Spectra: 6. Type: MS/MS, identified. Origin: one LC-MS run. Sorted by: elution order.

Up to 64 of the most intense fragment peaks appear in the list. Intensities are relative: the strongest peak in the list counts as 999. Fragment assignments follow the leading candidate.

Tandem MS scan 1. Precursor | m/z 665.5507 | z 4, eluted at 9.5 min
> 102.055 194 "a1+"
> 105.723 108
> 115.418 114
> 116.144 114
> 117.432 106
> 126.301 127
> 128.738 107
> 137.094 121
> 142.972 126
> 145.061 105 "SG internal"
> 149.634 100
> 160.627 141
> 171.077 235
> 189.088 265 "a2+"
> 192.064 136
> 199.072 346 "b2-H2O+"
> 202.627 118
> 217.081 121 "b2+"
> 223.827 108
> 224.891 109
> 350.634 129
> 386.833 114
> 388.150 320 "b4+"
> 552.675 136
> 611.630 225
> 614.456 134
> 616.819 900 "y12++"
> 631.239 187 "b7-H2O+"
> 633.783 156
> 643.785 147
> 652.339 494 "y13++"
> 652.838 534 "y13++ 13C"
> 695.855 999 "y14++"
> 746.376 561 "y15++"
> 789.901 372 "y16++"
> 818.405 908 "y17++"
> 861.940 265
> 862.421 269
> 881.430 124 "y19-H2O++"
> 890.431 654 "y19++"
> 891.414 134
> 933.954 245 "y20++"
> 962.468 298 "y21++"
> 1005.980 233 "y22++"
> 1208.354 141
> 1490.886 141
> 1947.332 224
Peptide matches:
- [Acetyl]-SSGNSSSSGSGSGSTSAGSSSPGARRETK (probable, 90%)
Molecular formula: C99H167N37O49; Calculated mass: 2658.1713 Da; Protein: Aspartyl/asparaginyl beta-hydroxylase (ASPH, Q12797); Precursor neutral mass: 2658.174 Da

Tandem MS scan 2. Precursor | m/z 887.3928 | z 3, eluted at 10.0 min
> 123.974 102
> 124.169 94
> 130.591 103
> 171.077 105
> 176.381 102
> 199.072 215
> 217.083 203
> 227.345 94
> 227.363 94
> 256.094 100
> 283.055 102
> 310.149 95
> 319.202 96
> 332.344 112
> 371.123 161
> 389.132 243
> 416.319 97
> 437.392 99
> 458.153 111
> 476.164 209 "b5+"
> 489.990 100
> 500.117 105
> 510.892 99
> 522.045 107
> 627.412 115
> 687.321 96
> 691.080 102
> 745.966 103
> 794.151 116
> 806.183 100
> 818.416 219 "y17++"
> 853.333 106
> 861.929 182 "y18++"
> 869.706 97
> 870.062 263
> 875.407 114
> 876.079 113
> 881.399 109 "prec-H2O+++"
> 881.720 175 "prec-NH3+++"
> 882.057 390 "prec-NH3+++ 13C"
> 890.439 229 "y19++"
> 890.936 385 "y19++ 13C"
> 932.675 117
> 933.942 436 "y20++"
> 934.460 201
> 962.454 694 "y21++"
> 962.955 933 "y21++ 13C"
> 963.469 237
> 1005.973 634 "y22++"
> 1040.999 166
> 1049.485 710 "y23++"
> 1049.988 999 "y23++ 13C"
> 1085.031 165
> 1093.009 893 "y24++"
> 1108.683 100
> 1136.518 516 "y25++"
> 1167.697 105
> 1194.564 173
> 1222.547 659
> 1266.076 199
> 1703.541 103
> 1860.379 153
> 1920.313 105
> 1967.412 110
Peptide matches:
- [Carbamyl]-SSGNSSSSGSGSGSTSAGSSSPGARRETK (probable, 90%)
Molecular formula: C98H166N38O49; Calculated mass: 2659.1666 Da; Protein: Aspartyl/asparaginyl beta-hydroxylase (ASPH, Q12797); Precursor neutral mass: 2659.157 Da

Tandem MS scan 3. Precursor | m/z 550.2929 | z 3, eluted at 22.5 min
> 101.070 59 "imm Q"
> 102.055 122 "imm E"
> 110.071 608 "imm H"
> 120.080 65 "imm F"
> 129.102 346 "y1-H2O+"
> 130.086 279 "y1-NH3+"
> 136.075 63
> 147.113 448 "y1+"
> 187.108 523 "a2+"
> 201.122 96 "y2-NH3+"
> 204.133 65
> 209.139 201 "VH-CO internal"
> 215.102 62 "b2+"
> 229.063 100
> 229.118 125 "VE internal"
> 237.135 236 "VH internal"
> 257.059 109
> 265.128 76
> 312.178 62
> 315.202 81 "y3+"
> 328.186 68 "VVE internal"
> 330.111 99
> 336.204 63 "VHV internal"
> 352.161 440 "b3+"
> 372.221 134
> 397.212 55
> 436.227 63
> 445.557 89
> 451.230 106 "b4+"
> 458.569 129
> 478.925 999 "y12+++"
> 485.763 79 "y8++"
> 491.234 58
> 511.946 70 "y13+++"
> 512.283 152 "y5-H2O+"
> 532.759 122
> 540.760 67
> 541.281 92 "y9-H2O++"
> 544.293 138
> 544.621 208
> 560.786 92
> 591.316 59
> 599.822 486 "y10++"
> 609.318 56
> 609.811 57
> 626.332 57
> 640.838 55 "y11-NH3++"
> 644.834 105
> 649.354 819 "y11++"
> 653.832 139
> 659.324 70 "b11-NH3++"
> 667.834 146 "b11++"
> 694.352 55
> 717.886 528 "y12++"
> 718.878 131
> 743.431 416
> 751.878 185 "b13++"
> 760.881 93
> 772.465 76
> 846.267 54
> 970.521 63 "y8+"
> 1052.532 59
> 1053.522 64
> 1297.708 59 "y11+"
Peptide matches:
- DVHVVEFHRQSPAK (probable, 90%)
Molecular formula: C73H113N23O21; Calculated mass: 1647.8481 Da; Protein: Integrin alpha-8 (ITGA8, P53708); Precursor neutral mass: 1647.857 Da

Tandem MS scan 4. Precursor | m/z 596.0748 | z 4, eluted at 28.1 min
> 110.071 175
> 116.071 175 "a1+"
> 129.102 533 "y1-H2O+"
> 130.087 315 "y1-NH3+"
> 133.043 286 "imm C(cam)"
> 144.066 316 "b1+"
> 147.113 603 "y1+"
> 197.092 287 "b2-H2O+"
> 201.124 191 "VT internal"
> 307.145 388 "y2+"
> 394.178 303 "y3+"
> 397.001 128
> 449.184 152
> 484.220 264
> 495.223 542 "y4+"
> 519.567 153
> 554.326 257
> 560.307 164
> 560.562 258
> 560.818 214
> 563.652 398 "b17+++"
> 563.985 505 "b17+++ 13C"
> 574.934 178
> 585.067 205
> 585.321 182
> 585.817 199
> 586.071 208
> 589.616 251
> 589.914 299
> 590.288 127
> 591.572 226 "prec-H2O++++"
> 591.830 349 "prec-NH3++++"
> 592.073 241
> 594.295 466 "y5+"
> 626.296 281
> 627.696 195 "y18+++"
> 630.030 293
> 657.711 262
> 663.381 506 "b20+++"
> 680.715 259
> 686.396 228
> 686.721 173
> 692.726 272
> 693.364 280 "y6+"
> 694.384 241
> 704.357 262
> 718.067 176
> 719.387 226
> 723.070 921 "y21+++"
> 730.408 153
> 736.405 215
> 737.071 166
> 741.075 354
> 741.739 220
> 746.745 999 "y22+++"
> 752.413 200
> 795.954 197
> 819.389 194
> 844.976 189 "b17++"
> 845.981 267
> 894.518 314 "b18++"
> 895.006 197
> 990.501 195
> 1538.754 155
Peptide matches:
- [Acetyl]-TASAQPRGRRPGVGVGVVVTSC[Carbamidomethyl]K (probable, 90%)
Molecular formula: C99H173N35O31S; Calculated mass: 2380.2757 Da; Protein: Nucleotide triphosphate diphosphatase NUDT15 (NUDT15, Q9NV35); Precursor neutral mass: 2380.270 Da

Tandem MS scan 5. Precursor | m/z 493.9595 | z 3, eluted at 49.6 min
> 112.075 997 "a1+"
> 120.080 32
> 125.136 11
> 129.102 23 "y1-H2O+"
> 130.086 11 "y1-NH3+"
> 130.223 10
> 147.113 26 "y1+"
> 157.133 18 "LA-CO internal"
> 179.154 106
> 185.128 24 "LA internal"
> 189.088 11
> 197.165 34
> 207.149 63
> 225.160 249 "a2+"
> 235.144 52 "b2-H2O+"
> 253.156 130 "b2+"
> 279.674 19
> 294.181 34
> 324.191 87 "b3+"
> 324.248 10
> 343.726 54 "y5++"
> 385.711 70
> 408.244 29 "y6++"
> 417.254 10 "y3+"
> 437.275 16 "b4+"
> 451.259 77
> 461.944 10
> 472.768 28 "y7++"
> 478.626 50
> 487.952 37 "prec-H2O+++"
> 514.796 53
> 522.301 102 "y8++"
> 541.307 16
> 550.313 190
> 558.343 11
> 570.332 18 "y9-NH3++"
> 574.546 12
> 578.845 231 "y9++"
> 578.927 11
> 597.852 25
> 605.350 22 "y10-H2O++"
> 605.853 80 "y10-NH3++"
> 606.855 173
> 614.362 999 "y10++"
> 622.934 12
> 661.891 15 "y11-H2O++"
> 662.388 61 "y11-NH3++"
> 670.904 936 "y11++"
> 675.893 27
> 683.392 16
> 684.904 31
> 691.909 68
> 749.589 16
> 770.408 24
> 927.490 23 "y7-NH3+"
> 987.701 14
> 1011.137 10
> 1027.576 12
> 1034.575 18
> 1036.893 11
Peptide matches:
- [Acetyl]-PLALVEEIRNRK (secure, 99%)
Molecular formula: C65H114N20O19; Calculated mass: 1478.8569 Da; Protein: Cancer-related nucleoside-triphosphatase (NTPCR, Q9BSD7); Precursor neutral mass: 1478.857 Da

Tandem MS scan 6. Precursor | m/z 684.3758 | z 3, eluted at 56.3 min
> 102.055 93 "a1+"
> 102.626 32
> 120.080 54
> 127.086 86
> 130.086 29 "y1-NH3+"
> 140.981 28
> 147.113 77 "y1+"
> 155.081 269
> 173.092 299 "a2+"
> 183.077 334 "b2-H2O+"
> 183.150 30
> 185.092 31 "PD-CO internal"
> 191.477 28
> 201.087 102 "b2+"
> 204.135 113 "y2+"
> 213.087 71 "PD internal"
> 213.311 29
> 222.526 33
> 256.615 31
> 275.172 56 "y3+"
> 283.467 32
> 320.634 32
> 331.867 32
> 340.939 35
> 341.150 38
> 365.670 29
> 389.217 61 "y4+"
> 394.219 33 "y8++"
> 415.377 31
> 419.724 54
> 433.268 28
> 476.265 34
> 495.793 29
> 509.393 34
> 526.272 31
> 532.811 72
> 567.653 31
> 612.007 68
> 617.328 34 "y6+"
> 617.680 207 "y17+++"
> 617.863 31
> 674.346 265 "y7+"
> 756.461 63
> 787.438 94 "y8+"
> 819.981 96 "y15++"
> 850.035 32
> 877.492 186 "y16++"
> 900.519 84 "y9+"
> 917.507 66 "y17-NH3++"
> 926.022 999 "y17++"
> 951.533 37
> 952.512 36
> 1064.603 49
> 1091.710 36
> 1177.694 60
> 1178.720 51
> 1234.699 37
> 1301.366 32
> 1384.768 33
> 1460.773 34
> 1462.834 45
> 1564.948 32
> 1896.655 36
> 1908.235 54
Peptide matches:
- [Acetyl]-SAPDQEVRILLLGLDNAGK (secure, 99%)
Molecular formula: C89H151N25O30; Calculated mass: 2050.1059 Da; Protein: ADP-ribosylation factor-like protein 3 (ARL3, P36405); Precursor neutral mass: 2050.106 Da

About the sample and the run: Source organism: Homo sapiens. Proteins were cut into peptides with trypsin. Fragment ions were generated by HCD.